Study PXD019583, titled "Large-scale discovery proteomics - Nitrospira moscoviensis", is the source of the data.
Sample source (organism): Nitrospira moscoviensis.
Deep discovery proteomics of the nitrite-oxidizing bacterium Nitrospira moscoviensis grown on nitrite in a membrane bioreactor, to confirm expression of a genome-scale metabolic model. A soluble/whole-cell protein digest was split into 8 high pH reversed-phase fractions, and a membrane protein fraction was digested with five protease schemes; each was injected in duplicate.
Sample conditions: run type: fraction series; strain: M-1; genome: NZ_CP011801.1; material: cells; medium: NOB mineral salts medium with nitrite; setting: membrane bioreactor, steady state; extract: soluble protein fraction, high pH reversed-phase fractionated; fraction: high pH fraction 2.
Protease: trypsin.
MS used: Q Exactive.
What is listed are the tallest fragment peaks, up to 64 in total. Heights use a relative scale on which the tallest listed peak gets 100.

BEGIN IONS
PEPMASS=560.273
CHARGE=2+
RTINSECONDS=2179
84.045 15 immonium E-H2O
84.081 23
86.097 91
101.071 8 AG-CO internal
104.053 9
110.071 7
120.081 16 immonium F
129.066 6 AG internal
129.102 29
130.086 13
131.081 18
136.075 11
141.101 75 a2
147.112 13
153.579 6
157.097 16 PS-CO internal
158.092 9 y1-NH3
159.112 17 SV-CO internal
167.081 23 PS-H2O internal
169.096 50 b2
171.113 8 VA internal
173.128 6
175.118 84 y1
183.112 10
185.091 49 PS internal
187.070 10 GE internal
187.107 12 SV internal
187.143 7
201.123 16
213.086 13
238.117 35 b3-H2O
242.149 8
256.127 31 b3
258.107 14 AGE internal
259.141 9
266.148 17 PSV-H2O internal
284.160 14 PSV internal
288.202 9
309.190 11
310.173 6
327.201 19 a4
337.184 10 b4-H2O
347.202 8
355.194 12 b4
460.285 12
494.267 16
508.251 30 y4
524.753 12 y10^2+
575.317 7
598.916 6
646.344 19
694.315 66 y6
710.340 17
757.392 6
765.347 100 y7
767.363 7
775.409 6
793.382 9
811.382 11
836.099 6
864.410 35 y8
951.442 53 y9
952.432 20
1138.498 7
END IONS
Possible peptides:
- APSVAGEAFDR (secure)
Elemental formula: C48H74N14O17 | Intensity explained: 64% | Bond coverage: 7 of 10 | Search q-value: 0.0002 | Protein's organism: Nitrospira moscoviensis